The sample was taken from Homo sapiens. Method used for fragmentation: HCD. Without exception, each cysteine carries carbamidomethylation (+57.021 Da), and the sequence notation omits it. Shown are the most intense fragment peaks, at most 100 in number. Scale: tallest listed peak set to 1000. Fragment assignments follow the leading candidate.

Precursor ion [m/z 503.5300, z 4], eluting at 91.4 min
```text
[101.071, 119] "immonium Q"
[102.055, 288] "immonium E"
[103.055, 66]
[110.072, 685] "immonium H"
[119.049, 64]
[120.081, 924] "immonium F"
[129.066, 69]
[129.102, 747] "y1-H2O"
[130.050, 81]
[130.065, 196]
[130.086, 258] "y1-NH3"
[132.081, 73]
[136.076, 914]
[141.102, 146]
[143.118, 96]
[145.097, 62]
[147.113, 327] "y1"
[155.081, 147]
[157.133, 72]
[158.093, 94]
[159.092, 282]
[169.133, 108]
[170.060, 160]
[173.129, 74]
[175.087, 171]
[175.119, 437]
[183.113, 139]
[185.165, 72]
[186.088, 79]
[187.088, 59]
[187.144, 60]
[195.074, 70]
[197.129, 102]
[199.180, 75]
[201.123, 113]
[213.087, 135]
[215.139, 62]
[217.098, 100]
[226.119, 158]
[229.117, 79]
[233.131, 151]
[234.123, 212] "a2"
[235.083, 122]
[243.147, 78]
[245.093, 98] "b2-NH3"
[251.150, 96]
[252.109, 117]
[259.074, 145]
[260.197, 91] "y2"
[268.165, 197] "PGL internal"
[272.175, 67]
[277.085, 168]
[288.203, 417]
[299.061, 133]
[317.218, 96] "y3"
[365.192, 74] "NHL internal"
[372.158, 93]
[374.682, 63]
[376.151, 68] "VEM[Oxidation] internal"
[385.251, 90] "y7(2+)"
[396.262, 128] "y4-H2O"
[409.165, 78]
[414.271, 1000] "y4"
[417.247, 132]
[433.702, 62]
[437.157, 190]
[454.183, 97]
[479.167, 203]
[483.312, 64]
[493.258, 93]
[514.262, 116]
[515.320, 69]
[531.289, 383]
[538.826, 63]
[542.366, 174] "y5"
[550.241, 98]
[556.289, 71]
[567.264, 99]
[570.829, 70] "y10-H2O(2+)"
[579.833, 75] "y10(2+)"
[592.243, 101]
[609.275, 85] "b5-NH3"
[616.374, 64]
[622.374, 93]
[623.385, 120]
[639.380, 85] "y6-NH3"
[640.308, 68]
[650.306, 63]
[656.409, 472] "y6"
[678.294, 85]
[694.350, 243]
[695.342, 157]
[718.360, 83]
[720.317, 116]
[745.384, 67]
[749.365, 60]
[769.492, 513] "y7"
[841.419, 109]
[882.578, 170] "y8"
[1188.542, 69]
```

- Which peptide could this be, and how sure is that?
  NFNHLQVEM[Oxidation]ILNKPGLK
Confidence in the match: 90%
Other candidates: nothing close

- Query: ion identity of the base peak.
  What appears at m/z 414.271 is y4, namely the last 4 residues (PGLK), charge 1+.

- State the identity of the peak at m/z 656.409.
  Ion: y6. m/z: 656.409. Corresponds to the last 6 residues (NKPGLK), charge 1+.

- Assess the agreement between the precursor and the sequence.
  Theoretical m/z = 503.5253, thus error = +9.3 ppm.